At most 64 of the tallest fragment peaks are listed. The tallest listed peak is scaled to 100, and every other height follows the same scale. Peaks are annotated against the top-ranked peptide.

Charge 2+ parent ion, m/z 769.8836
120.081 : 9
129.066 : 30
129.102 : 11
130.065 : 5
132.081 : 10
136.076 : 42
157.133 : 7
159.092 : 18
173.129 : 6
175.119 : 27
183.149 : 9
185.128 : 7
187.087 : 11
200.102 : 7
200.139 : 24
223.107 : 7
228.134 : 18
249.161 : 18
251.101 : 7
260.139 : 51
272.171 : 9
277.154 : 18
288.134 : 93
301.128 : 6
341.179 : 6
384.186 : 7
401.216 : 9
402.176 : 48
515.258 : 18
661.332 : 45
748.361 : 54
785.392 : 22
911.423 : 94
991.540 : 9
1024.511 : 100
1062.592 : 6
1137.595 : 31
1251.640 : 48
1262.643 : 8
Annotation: 175.119 y1, 401.216 y3, 661.332 y5, 748.361 y6, 911.423 y7, 1024.511 y8, 1137.595 y9, 1251.640 y10, 288.134 b2, 402.176 b3, 515.258 b4, 384.186 y3-NH3, 260.139 a2, 200.139 NI-CO internal, 223.107 YS-CO internal, 228.134 NI internal, 249.161 LY-CO internal, 251.101 YS internal, 277.154 LY internal, 301.128 WN internal, 136.076 Y immonium, 159.092 W immonium
Peptide call: TWNILYSPYPER
Estimated probability: 0.99
Other contenders: n/a
Mods: none
Formula: C73H103N17O20
Calculated mass: 1537.7565 Da
Intensity explained: 82%

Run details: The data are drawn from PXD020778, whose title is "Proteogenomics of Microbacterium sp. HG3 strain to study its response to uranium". The specimen is from Microbacterium sp. The sample: strain: HG3. Digestion: trypsin. Run on Q Exactive HF.